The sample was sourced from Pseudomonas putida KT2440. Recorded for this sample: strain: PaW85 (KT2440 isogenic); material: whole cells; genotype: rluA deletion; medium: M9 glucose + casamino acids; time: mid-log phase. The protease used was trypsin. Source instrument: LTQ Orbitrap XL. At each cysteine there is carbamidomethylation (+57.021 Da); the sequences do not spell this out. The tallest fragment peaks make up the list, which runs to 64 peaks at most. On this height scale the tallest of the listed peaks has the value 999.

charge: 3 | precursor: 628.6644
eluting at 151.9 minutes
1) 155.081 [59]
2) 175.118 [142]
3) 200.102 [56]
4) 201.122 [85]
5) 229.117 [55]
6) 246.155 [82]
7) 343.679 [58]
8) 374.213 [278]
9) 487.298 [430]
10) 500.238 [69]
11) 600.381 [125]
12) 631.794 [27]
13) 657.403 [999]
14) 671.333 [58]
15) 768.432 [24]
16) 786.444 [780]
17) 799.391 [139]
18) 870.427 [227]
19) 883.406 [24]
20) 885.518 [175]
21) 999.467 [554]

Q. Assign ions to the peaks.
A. 657.403 = y6 | 786.444 = y7 | 999.467 = b11 | 487.298 = y4 | 374.213 = y3 | 870.427 = b10 | 885.518 = y8 | 175.118 = y1 | 799.391 = b9 | 600.381 = y5 | 201.122 = int(EV-CO) | 246.155 = y2 | 500.238 = b11^2 | 200.102 = b3 | 229.117 = int(EV) | 768.432 = y7-H2O

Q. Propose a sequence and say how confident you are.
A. AGAEGKVDAAEVEGLIQAR
Chance of being right: 0.99

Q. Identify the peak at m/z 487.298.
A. m/z 487.298: y4, the last 4 residues (IQAR), charge 1+.

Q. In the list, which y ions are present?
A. y1, y2, y3, y4, y5, y6, y7 and y8.

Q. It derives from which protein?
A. Cysteine--tRNA ligase (cysS, Q88IU4), residues 403 to 421.

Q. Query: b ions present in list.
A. b3, b9, b10 and b11.